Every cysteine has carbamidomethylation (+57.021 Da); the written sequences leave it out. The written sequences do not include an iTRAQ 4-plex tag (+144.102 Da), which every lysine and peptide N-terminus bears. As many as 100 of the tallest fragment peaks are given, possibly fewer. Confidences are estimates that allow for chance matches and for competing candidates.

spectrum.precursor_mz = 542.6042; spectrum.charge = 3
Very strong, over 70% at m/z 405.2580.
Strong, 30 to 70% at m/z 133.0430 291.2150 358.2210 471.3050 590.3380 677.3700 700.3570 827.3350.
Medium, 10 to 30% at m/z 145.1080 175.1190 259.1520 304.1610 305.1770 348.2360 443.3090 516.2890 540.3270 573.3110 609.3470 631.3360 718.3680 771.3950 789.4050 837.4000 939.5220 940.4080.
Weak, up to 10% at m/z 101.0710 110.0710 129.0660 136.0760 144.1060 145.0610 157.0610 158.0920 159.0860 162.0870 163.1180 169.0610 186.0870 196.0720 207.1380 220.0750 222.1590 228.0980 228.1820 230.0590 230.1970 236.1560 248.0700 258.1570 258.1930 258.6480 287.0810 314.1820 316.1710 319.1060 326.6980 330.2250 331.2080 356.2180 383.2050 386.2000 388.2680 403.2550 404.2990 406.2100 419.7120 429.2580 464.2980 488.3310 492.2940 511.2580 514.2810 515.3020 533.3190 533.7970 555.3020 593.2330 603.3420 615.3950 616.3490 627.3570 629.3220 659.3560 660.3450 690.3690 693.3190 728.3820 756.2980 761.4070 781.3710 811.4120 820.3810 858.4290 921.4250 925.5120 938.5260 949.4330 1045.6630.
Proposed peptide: NVLCSACSGQGGK
Confidence: 0.99
Elemental formula: C59[13C]6H112N20[15N]2O22S2
Intensity explained: 63%
Cleavages seen: 12 of 12
From protein: DnaJ homolog subfamily A member 2 (Dnaja2, Q9QYJ0)
Order not shown by the fragments: none
Fragment matches: imm(Q) = 101.07; imm(C(cam)) = 133.04; internal SG = 145.06; tag ion = 145.11; internal GQ-CO = 158.09; internal GQ = 186.09; internal CS-CO = 220.08; internal CS-H2O = 230.06; internal CS = 248.07; y(4)-NH3++ = 258.65; b(1) = 259.15; y(1) = 291.22; internal CSA = 319.11; a(2) = 330.23; y(2)-NH3 = 331.21; y(2) = 348.24; b(2) = 358.22; y(3) = 405.26; a(3) = 443.31; b(3) = 471.31; y(4)-H2O = 515.30; y(4)-NH3 = 516.29; y(4) = 533.32; y(5)-NH3 = 573.31; y(5) = 590.34; a(4) = 603.34; b(4) = 631.34; y(6)-H2O = 659.36; y(6)-NH3 = 660.35; y(6) = 677.37; a(5) = 690.37; b(5)-H2O = 700.36; b(5) = 718.37; a(6) = 761.41; b(6)-H2O = 771.40; b(6) = 789.41; y(7)-NH3 = 820.38; y(7) = 837.40; b(7) = 949.43

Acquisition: Origin (species): Mus musculus. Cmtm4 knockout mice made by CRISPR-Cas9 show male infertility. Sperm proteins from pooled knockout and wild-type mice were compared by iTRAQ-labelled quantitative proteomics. The sample: material: sperm; itraq mix: Cmtm4 knockout and wild type. The proteins underwent trypsin digestion. Acquisition was done on Q Exactive.